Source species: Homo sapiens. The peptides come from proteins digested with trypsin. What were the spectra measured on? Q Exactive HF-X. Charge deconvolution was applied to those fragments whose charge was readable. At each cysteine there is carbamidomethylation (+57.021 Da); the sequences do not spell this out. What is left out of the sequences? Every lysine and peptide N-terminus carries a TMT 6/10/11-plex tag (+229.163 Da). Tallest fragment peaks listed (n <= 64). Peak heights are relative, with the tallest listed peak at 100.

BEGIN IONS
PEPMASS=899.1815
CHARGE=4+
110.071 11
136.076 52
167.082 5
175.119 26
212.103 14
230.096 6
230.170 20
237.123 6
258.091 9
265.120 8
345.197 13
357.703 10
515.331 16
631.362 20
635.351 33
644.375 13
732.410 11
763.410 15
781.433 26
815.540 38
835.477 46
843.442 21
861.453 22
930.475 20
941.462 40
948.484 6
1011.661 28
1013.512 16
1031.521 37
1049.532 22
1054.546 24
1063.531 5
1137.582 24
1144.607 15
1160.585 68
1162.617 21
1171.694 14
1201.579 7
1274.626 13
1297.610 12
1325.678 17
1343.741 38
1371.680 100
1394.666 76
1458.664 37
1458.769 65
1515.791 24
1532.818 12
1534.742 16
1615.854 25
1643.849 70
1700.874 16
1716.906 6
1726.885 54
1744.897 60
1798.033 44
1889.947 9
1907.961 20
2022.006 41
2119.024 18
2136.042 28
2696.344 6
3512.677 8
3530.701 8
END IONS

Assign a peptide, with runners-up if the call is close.
DLKPVCGDDGQTYNNPCM[Oxidation]LCHENLIR
Estimated probability: 99%

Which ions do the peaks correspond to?
110.071 [immonium H] | 136.076 [immonium Y] | 175.119 [y_1] | 212.103 [NP internal] | 230.096 [PC-CO internal] | 230.170 [tag ion] | 237.123 [TY-CO internal] | 258.091 [PC internal] | 265.120 [TY internal] | 345.197 [b_1] | 515.331 [y_4] | 644.375 [y_5] | 781.433 [y_6] | 815.540 [b_3] | 941.462 [y_7] | 1011.661 [b_5] | 1054.546 [y_8] | 1137.582 [y_9-CH4SO] | 1171.694 [b_6] | 1201.579 [y_9] | 1297.610 [y_10-CH4SO] | 1343.741 [b_8] | 1394.666 [y_11-CH4SO] | 1458.664 [y_11] | 1458.769 [b_9] | 1515.791 [b_10] | 1615.854 [a_11] | 1643.849 [b_11] | 1716.906 [a_12] | 1726.885 [b_12-H2O] | 1744.897 [b_12] | 1889.947 [b_13-H2O] | 1907.961 [b_13] | 2022.006 [b_14] | 2119.024 [b_15-NH3] | 2136.042 [b_15]

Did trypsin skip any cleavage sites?
None were missed.

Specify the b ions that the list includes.
b1, b3, b5, b6, b8, b9, b10, b11, b12, b13, b14 and b15.